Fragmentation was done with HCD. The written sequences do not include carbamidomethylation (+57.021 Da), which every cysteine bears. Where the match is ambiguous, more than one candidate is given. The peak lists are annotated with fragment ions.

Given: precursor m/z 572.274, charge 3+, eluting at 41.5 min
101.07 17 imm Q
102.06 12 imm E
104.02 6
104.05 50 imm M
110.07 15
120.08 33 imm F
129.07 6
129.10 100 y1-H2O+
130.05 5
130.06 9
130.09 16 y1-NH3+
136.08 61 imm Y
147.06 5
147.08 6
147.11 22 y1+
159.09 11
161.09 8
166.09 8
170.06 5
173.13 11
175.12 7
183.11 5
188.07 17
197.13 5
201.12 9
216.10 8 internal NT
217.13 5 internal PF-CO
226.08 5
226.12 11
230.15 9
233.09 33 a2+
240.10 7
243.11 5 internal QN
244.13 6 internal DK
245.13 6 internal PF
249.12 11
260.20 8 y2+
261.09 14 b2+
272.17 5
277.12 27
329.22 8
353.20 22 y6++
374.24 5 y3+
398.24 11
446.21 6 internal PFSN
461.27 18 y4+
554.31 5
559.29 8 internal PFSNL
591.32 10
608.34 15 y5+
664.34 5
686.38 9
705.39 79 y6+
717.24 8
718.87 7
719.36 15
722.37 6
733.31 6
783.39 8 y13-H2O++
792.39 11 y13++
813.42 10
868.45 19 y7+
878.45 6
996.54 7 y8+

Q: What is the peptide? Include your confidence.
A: MEQNTDKYPFSNLK (0.99)

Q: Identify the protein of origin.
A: EF-hand domain-containing family member C2 (EFHC2, Q5JST6), residues 534 to 547.

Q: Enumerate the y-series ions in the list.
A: y1, y2, y3, y4, y5, y6, y7, y8 and y13.

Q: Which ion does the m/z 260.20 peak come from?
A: That's y2+ at m/z 260.20, in other words the last 2 residues (LK), charge 1+.

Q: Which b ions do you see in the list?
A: b2.